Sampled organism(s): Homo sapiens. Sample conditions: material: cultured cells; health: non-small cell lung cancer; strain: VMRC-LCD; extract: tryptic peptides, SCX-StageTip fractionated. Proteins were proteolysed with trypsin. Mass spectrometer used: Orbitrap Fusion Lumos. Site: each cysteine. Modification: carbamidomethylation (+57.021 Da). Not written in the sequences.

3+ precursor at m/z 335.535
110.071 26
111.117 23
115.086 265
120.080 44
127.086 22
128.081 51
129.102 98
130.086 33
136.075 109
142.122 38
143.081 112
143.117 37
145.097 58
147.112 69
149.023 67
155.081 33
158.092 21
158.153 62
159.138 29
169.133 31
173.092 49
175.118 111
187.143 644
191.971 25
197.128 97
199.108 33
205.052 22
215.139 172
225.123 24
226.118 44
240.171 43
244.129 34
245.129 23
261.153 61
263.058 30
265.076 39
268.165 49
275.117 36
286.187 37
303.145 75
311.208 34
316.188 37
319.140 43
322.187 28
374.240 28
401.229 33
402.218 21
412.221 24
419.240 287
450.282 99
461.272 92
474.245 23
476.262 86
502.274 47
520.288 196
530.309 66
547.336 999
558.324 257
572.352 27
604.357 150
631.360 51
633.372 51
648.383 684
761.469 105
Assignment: AATITPFRK
Confidence: high
Elemental formula: C46H77N13O12 | Matched intensity: 63% | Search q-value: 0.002 | Measured neutral mass: 1003.583 Da
Peak identities: 547.336 y4 | 648.383 y5 | 187.143 internal-TI-28 | 115.086 a2 | 215.139 internal-TI | 143.081 b2 | 761.469 y6 | 450.282 y3 | 129.102 y1-18 | 197.128 internal-TI-18 | 147.112 y1 | 530.309 y4-17 | 145.097 internal-AT-28 | 631.360 y5-17 | 173.092 internal-AT | 502.274 internal-TPFR | 120.080 Imm-F | 226.118 b3-18 | 286.187 y2-17 | 316.188 internal-TIT | 244.129 b3 | 130.086 y1-17 | 155.081 internal-AT-18 | 401.229 internal-PFR | 199.108 internal-TP | 245.129 internal-PF